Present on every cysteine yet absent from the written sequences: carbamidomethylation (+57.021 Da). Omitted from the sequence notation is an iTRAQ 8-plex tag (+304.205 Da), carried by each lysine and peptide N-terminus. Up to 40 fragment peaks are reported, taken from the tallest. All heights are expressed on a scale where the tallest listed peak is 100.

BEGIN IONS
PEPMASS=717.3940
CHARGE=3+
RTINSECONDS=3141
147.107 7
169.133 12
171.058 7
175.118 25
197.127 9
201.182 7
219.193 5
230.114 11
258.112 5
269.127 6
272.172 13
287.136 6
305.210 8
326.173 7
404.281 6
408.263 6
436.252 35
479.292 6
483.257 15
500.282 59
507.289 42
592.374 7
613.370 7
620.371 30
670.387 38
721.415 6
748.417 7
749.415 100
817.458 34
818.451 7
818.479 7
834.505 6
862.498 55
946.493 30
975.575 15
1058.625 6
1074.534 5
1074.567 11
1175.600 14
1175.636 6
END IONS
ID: MALELLTQEFGIPVER 99%
Modifications: only the fixed ones
Molecular formula: C90[13C]7H160N23[15N]O28S
Precursor error: -7.3 ppm
Cleavages seen: 13 of 15
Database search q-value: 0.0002
Source protein: Alanine--tRNA ligase, cytoplasmic (Aars1, Q8BGQ7)
Precursor neutral mass: 2149.160 Da
Order not fixed by the main ion series: P13-E15
Peak annotations: {"749.415": "b4", "500.282": "y4", "862.498": "b5", "507.289": "b2", "670.387": "y6", "436.252": "b1", "817.458": "y7", "620.371": "b3", "946.493": "y8", "175.118": "y1", "483.257": "y4-NH3", "975.575": "b6", "1175.600": "y10", "169.133": "int. PV-CO", "230.114": "int. TQ", "1074.567": "y9", "197.127": "int. PV", "305.210": "tag ion", "613.370": "y5", "326.173": "int. PVE", "592.374": "a3", "408.263": "a1", "479.292": "a2", "1058.625": "b7-H2O", "834.505": "a5", "287.136": "y2-NH3"}

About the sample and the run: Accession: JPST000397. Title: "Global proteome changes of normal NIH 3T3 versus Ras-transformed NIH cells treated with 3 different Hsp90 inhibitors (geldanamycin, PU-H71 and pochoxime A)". Sample species: Mus musculus. Recorded for this sample: material: cultured fibroblast cells; time: 24 h treatment; medium: DMEM with 10% fetal bovine serum; mixed in run: normal NIH-3T3 and Ras-transformed NIH-3T3 cells treated with vehicle (DMSO), geldanamycin, PU-H71 or pochoxime A. Protease used: trypsin. Acquisition instrument: TripleTOF 5600.